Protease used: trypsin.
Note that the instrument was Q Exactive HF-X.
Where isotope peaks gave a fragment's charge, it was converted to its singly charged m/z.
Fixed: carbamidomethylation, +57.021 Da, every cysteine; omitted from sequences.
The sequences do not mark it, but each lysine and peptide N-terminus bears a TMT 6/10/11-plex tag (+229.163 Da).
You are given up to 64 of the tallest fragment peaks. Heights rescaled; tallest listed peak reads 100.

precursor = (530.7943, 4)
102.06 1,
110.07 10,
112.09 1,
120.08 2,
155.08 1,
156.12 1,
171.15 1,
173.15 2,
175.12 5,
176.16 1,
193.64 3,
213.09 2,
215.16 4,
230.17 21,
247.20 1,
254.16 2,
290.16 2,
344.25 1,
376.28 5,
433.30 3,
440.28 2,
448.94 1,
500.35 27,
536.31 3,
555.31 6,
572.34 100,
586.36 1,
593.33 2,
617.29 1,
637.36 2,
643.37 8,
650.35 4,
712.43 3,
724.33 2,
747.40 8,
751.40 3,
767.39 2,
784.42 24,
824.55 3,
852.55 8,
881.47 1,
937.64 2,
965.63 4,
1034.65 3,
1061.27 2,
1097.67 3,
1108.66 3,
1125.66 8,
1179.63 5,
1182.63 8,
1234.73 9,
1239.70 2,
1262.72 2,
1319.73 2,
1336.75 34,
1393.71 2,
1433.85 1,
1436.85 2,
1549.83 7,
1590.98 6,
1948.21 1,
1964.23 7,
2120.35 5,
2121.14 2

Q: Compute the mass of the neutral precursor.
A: In daltons, 2119.148, from (m/z − 1.00728) × 4.

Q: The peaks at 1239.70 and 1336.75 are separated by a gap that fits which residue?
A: For a gap of 97.05, the match is proline (P), with residue mass 97.05.

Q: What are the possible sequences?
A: RADPDPMKNTCK [confident, 99%]

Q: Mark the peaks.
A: y1 (376.28) | y2 (536.31) | y3 (637.36) | y4 (751.40) | y5 (1108.66) | y6 (1239.70) | y7 (1336.75) | b1²⁺ (193.64) | b3 (572.34) | b5 (784.42) | b6 (881.47) | y7-NH3 (1319.73) | b2-NH3 (440.28) | b3-NH3 (555.31) | b5-NH3 (767.39) | internal-DP (213.09) | internal-PMK (586.36) | imm R-NH3 (112.09) | intact tag (230.17)

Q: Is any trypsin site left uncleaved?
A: The chain stayed uncut after R1 and K8, which makes 2.

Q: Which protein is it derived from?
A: Disintegrin and metalloproteinase domain-containing protein 17 (ADAM17, P78536), residues 215 to 226.

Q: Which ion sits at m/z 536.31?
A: That peak, m/z 536.31, is y2: the last 2 residues (CK), charge 1+.